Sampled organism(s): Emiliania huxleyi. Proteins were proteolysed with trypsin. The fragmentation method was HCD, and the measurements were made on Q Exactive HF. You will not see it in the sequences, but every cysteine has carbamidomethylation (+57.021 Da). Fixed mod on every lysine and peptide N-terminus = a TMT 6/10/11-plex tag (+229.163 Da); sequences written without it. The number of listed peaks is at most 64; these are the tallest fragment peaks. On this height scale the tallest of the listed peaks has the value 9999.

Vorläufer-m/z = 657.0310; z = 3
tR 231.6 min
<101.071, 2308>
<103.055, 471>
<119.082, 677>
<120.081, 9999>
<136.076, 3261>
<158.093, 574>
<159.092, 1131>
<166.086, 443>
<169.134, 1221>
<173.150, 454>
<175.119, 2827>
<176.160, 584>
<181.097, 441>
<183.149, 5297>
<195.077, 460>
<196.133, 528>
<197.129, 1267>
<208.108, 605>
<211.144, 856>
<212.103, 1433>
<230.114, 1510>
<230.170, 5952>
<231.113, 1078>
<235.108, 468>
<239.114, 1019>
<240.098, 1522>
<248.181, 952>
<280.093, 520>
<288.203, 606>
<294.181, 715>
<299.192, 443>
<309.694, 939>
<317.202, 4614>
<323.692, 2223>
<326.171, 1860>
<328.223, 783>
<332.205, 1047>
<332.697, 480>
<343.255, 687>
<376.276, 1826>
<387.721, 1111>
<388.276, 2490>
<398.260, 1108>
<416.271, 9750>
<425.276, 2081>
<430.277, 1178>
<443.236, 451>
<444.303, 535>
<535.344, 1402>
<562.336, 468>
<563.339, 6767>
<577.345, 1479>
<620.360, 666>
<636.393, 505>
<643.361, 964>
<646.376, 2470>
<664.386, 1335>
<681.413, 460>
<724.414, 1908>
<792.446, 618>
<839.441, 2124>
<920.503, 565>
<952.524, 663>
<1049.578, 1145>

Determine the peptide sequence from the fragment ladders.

Precursor m/z 657.0310, charge 3+, neutral mass 1968.071 Da.

y-ion series, C-terminus onward, starting at 19.018 (water plus a proton):
y1 175.119: +156.101 = R
y2 288.203: +113.084 = L/I
y4 430.277: +142.074 = maybe A + A
y5 577.345: +147.068 = F
y6 724.414: +147.069 = F
y7 839.441: +115.027 = D
y8 952.524: +113.083 = L/I
y9 1049.578: +97.054 = P
Going from the last y ion to the whole peptide (MH+): 919.50 = a gap that this step does not resolve

b series, reading in from the N-terminus, initial value a proton (1.007):
b1 317.202: +316.195 = S with the terminal +229.16
b2 416.271: +99.069 = V
b3 563.339: +147.068 = F
b4 664.386: +101.047 = T
b5 792.446: +128.060 = Q
b6 920.503: +128.057 = Q

Putting the steps together: SVFTQQPLDFF<142.074>LR. This is not a full sequence. I and L are not distinguished.

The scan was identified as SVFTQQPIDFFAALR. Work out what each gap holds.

142.074 Da is AA, whose residues add up to 142.074.
The peptide's calculated mass is 1968.067 Da.

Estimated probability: 99%
Ion assignments: {"immonium Q": 101.071, "immonium F": 120.081, "y1-NH3": 158.093, "y1": 175.119, "int(PI-CO)": 183.149, "int(PI)": 211.144, "int(TQ-H2O)": 212.103, "int(TQ)": 230.114, "whole tag": 230.170, "y2": 288.203, "b1": 317.202, "int(PID)": 326.171, "a2": 388.276, "b2-H2O": 398.260, "b2": 416.271, "y4": 430.277, "a3": 535.344, "b3": 563.339, "y5": 577.345, "a4": 636.393, "b4-H2O": 646.376, "b4": 664.386, "y6": 724.414, "b5": 792.446, "y7": 839.441, "b6": 920.503, "y8": 952.524, "y9": 1049.578}